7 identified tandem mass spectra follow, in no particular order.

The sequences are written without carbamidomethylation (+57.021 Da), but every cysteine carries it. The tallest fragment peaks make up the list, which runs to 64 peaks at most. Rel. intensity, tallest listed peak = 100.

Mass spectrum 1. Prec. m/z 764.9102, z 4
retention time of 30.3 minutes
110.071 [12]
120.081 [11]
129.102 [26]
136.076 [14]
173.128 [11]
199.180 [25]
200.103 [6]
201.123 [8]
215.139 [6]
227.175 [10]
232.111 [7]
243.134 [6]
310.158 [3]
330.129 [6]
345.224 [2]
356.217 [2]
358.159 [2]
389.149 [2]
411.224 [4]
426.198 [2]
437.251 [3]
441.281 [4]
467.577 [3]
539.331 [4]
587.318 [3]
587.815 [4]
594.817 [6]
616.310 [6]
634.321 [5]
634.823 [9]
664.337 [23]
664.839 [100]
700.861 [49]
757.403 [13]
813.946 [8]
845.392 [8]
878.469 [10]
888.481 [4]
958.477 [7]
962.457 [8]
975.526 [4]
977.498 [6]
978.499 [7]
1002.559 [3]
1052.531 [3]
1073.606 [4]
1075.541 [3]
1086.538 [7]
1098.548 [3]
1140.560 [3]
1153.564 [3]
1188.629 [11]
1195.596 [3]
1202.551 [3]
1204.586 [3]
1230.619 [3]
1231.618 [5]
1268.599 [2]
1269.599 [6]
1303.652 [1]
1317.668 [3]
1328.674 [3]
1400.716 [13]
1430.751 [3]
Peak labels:
* 411.224 = y3
* 975.526 = y8
* 587.815 = y10(2+)
* 1400.716 = y12
* 700.861 = y12(2+)
* 467.577 = y12(3+)
* 757.403 = y13(2+)
* 813.946 = y14(2+)
* 878.469 = y15(2+)
* 1195.596 = y21(2+)
* 227.175 = b2
* 1073.606 = b10
* 1188.629 = b11
* 594.817 = b11(2+)
* 1430.751 = b13
* 129.102 = y1-H2O
* 199.180 = a2
* 356.217 = int(IEL)
* 358.159 = int(DIE)
* 426.198 = int(PEAQ)
* 441.281 = int(IAQK)
* 110.071 = H immonium
* 136.076 = Y immonium
Putative peptide: IIAQKIYGADDIELLPEAQHKAEVYTK (confidence 0.90)
From protein: C-1-tetrahydrofolate synthase, cytoplasmic (MTHFD1, P11586); Protein positions: 828-854; Order not fixed by the main ion series: A3-I6, Y7-D10, P16-E17, A18-Q19, H20-V24, Y25-K27

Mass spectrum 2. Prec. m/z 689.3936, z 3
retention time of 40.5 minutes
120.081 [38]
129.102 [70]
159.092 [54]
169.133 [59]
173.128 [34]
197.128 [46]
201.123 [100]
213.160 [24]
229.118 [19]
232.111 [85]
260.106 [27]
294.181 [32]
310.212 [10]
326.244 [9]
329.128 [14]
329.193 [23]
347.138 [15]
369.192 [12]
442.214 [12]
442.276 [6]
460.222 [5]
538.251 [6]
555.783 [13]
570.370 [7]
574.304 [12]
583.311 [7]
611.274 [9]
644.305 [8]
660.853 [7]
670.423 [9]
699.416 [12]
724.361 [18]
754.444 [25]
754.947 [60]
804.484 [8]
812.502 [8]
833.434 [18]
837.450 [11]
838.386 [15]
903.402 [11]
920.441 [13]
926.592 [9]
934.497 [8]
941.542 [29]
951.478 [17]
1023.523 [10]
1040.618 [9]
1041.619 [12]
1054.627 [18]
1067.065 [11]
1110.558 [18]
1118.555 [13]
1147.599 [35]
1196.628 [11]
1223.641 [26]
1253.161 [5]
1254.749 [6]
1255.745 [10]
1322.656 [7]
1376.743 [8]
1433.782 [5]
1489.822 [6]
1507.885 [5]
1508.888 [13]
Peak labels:
* 329.193 = y3
* 442.276 = y4
* 570.370 = y5
* 699.416 = y6
* 812.502 = y7
* 1040.618 = y9
* 1254.749 = y11
* 1507.885 = y14
* 754.444 = y14(2+)
* 260.106 = b2
* 347.138 = b3
* 460.222 = b4
* 329.128 = b3-H2O
* 442.214 = b4-H2O
* 232.111 = a2
* 310.212 = int(LVP)
* 583.311 = int(PGVTLD)
Putative peptide: CVSLVPGVTLDLIEKIPGR (confidence 0.99)
From protein: Regulatory-associated protein of mTOR (RPTOR, Q8N122); Protein positions: 283-301; Order not fixed by the main ion series: C1-V2, P6-V8, T9-L10, D11-L12, P17-R19

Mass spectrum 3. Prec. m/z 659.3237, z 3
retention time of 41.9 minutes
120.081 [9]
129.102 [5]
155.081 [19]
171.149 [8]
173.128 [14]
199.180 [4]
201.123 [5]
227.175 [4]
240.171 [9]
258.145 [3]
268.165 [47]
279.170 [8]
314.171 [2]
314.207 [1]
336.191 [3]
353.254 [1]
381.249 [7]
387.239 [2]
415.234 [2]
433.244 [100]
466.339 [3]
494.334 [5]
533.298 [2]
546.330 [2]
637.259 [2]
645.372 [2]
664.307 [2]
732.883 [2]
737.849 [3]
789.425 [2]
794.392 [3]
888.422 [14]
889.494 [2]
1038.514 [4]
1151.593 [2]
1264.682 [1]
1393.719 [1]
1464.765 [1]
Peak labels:
* 533.298 = y4
* 737.849 = y12(2+)
* 794.392 = y13(2+)
* 888.422 = y15(2+)
* 201.123 = b2
* 258.145 = b3
* 173.128 = a2
* 120.081 = F immonium
Putative peptide: TVGMLSNMIAFYDMARR (confidence 0.90)
From protein: V-type proton ATPase catalytic subunit A (ATP6V1A, P38606); Protein positions: 537-553; Order not fixed by the main ion series: T1-V2, S6-D13, M14-R17

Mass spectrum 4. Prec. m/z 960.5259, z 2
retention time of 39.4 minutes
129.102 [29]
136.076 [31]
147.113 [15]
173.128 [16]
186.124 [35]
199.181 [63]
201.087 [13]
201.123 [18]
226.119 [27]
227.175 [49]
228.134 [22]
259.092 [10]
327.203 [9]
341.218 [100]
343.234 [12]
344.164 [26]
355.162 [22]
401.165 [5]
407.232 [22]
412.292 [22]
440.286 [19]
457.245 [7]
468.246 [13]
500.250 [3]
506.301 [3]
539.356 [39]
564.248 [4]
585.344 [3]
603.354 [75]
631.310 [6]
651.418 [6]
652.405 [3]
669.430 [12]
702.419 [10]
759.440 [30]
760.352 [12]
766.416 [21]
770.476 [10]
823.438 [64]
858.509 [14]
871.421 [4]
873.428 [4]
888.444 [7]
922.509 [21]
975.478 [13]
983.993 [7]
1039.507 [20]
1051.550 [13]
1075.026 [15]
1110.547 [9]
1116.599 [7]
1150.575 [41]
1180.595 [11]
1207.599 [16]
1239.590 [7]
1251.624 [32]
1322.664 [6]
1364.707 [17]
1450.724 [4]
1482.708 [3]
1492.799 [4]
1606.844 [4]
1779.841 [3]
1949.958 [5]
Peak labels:
* 147.113 = y1
* 1150.575 = y9
* 1251.624 = y10
* 1364.707 = y11
* 1492.799 = y12
* 1606.844 = y13
* 201.123 = b2
* 669.430 = b6
* 770.476 = b7
* 129.102 = y1-H2O
* 651.418 = b6-H2O
* 652.405 = b6-NH3
* 173.128 = a2
Putative peptide: SILNKLTPQMFQQLMK (confidence 0.90)
From protein: Eukaryotic translation initiation factor 4 gamma 1 (EIF4G1, Q04637); Protein positions: 766-781; Order not fixed by the main ion series: S1-I2, P8-M15

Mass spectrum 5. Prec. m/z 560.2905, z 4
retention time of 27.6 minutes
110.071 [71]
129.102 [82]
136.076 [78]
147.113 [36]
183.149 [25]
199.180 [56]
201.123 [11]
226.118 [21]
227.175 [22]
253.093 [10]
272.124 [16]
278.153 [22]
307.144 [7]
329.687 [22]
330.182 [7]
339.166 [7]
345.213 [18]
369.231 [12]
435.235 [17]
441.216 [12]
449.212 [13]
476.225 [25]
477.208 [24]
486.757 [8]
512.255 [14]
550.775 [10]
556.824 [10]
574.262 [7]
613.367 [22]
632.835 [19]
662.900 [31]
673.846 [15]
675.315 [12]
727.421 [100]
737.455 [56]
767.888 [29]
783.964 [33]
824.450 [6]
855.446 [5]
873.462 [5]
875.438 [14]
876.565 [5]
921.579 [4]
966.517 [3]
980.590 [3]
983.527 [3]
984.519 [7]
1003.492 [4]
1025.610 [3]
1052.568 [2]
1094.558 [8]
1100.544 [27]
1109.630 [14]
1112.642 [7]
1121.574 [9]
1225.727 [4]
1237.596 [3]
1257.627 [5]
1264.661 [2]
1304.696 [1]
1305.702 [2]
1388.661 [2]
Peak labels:
* 147.113 = y1
* 278.153 = y2
* 441.216 = y3
* 512.255 = y4
* 675.315 = y5
* 875.438 = y7
* 1003.492 = y8
* 1100.544 = y9
* 550.775 = y9(2+)
* 1237.596 = y10
* 767.888 = y13(2+)
* 129.102 = y1-H2O
* 339.166 = b3-H2O
* 476.225 = b4-H2O
* 477.208 = b4-NH3
* 574.262 = b5-NH3
* 983.527 = b9-H2O
* 984.519 = b9-NH3
* 1121.574 = b10-NH3
* 673.846 = b12-NH3(2+)
* 435.235 = int(PTVH)
* 110.071 = H immonium
* 136.076 = Y immonium
Putative peptide: QLDHPLPTVHPQVTYAYMK (confidence 0.99)
From protein: Serine/threonine-protein kinase mTOR (MTOR, P42345); Protein positions: 1684-1702; Order not fixed by the main ion series: Q1-L6, P7-V9, V13-T14

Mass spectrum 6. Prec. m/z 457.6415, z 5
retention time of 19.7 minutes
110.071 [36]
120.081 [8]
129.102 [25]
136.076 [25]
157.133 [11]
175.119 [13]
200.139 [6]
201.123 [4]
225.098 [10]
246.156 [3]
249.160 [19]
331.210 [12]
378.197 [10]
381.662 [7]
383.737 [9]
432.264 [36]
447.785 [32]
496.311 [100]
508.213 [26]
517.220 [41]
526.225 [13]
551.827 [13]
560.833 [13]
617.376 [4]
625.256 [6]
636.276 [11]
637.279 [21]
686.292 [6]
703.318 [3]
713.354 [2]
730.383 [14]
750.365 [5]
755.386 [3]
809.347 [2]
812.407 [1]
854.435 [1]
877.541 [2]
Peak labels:
* 447.785 = y7(2+)
* 496.311 = y8(2+)
* 331.210 = y8(3+)
* 560.833 = y9(2+)
* 617.376 = y10(2+)
* 225.098 = b2
* 625.256 = b6
* 381.662 = b7(2+)
* 526.225 = b10(2+)
* 129.102 = y1-H2O
* 877.541 = y7-NH3
* 551.827 = y9-H2O(2+)
* 517.220 = b10-H2O(2+)
* 110.071 = H immonium
Putative peptide: HSSTPDHTSTLEPPRLPQRK (confidence 0.90)
From protein: WD repeat and coiled-coil-containing protein (WDCP, Q9H6R7); Protein positions: 527-546; Order not fixed by the main ion series: H1-S2, S3-D6, T8-T10, P14-K20

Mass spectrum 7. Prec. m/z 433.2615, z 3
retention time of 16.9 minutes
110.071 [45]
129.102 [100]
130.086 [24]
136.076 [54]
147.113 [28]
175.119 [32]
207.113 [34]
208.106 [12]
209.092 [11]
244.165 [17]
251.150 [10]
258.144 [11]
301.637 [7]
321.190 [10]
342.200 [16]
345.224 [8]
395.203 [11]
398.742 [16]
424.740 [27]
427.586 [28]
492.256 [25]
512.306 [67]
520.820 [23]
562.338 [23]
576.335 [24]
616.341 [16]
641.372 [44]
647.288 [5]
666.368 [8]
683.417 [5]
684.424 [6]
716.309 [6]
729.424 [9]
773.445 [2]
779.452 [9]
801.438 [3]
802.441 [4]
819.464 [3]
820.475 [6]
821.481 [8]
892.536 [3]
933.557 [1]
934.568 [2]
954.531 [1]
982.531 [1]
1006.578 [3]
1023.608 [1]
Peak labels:
* 147.113 = y1
* 342.200 = b5(2+)
* 398.742 = b6(2+)
* 1023.608 = b8
* 512.306 = b8(2+)
* 576.335 = b9(2+)
* 129.102 = y1-H2O
* 130.086 = y1-NH3
* 258.144 = y2-NH3
* 666.368 = b5-NH3
* 779.452 = b6-NH3
* 892.536 = b7-NH3
* 1006.578 = b8-NH3
* 427.586 = precursor-NH3(3+)
Putative peptide: IRRQELLNQK (confidence 0.90)
From protein: Intersectin-2 (ITSN2, Q9NZM3); Protein positions: 465-474; Order not fixed by the main ion series: I1-E5, L7-N8

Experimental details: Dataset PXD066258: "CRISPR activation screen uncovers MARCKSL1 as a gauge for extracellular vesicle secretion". The sample material stems from Homo sapiens. Proteins were proteolysed with trypsin. The data were collected using HCD fragmentation.